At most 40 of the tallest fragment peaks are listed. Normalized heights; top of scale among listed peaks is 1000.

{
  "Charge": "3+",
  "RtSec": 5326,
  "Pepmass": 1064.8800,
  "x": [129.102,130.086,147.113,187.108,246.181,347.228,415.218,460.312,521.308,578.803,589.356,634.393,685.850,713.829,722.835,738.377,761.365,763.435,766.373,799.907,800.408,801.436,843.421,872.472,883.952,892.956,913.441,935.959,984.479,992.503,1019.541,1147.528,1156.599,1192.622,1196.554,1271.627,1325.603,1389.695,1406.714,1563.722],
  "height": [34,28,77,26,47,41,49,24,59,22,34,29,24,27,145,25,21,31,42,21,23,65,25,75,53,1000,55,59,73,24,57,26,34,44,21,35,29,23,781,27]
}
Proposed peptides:
1. SEIRHTADRWRVSLDVN[Deamidated]HFAPDELTVK (0.99)
Modifications: deamidation on N17 | Elemental formula: C140H218N42O44 | Calculated monoisotopic mass: 3191.6112 Da | Protein match: Heat shock protein beta-1 (HSPB1, P04792) | Species: Homo sapiens | Neutral mass: 3191.618 Da | Order not fixed by the main ion series: S1-R11, L14-D15, P21-D22
Interpreted peaks:
ion	m/z
y1-H2O	129.102
y1-NH3	130.086
y1	147.113
internal VS	187.108
y2	246.181
y3	347.228
internal VSLD	415.218
y4	460.312
y10++	578.803
y5	589.356
y12++	685.850
y14++	799.907
y14++ 13C	800.408
y7	801.436
y15++	843.421
y8	872.472
y16-H2O++	883.952
y16++	892.956
y9	1019.541
y10	1156.599
y11	1271.627

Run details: Taxonomy: Homo sapiens. Recorded for this sample: material: saliva; clinical group: healthy; fraction: 7. The fragments were produced by HCD.